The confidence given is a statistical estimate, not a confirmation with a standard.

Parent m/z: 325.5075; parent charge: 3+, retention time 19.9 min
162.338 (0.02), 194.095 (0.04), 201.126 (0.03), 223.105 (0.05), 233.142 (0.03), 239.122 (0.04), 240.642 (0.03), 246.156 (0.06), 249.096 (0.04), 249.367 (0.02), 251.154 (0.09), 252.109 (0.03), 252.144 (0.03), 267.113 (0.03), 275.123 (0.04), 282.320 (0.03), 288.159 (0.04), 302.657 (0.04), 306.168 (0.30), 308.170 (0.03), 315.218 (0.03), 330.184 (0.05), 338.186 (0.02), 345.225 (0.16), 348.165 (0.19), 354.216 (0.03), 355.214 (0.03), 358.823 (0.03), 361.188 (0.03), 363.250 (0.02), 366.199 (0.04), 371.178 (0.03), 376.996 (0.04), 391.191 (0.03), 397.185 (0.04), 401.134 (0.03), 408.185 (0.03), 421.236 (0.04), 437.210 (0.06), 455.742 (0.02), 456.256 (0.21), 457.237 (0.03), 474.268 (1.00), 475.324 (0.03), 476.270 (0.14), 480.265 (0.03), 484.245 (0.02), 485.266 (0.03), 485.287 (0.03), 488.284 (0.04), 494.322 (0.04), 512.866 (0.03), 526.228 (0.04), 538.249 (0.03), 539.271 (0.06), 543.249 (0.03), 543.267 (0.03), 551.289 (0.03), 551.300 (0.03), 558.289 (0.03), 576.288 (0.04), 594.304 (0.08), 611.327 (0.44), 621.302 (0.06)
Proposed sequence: SYIHEVAR
How sure: confident
Modified residues: none
Calculated mass: 973.4981 Da
Precursor mass error: +2.6 ppm
Backbone bonds with an ion: 4 of 7
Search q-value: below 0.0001
Protein match: Unconventional myosin-Id (MYO1D, O94832)
Neutral mass: 973.501 Da
Interpreted peaks:
162.338 (0.02) [n/a], 194.095 (0.04) [n/a], 201.126 (0.03) [n/a], 223.105 (0.05) [a2], 233.142 (0.03) [n/a], 239.122 (0.04) [n/a], 240.642 (0.03) [n/a], 246.156 (0.06) [y2], 249.096 (0.04) [n/a], 249.367 (0.02) [n/a], 251.154 (0.09) [n/a], 252.109 (0.03) [n/a], 252.144 (0.03) [n/a], 267.113 (0.03) [n/a], 275.123 (0.04) [n/a], 282.320 (0.03) [n/a], 288.159 (0.04) [n/a], 302.657 (0.04) [n/a], 306.168 (0.30) [y5(2+)], 308.170 (0.03) [n/a], 315.218 (0.03) [n/a], 330.184 (0.05) [n/a], 338.186 (0.02) [n/a], 345.225 (0.16) [y3], 348.165 (0.19) [n/a], 354.216 (0.03) [n/a], 355.214 (0.03) [n/a], 358.823 (0.03) [n/a], 361.188 (0.03) [n/a], 363.250 (0.02) [n/a], 366.199 (0.04) [n/a], 371.178 (0.03) [n/a], 376.996 (0.04) [n/a], 391.191 (0.03) [n/a], 397.185 (0.04) [n/a], 401.134 (0.03) [n/a], 408.185 (0.03) [n/a], 421.236 (0.04) [n/a], 437.210 (0.06) [n/a], 455.742 (0.02) [n/a], 456.256 (0.21) [y4-18], 457.237 (0.03) [y4-17], 474.268 (1.00) [y4], 475.324 (0.03) [n/a], 476.270 (0.14) [n/a], 480.265 (0.03) [n/a], 484.245 (0.02) [n/a], 485.266 (0.03) [n/a], 485.287 (0.03) [n/a], 488.284 (0.04) [n/a], 494.322 (0.04) [n/a], 512.866 (0.03) [n/a], 526.228 (0.04) [n/a], 538.249 (0.03) [n/a], 539.271 (0.06) [n/a], 543.249 (0.03) [n/a], 543.267 (0.03) [n/a], 551.289 (0.03) [n/a], 551.300 (0.03) [n/a], 558.289 (0.03) [n/a], 576.288 (0.04) [n/a], 594.304 (0.08) [y5-17], 611.327 (0.44) [y5], 621.302 (0.06) [n/a]

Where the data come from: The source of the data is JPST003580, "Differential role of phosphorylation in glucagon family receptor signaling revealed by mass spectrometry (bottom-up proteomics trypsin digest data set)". The sample was taken from Homo sapiens. Sample details: strain: FreeStyle 293-F; material: cells; treatment: vehicle (DMSO); time: 10 min. The proteins were cleaved with trypsin.